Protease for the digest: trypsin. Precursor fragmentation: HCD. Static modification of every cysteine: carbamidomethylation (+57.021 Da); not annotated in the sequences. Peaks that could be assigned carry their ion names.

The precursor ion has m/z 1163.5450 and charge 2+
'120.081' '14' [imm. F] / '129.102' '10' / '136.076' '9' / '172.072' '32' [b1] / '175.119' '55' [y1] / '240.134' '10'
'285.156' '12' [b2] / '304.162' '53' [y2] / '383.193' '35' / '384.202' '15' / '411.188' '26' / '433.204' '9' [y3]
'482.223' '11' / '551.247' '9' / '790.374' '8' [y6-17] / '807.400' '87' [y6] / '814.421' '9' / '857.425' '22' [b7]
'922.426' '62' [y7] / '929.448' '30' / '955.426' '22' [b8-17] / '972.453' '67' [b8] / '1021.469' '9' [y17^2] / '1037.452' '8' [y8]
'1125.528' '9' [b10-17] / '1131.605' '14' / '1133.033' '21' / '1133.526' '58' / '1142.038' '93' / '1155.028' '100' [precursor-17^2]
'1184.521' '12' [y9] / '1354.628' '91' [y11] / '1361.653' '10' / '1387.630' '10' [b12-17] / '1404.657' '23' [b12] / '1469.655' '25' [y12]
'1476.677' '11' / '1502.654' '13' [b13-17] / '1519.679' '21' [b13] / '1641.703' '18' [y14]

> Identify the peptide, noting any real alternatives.
[Carbamyl]-QLPFRGDDGIFDDNFIEER [high]

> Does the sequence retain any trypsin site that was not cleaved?
The number of missed sites is 1: after R5.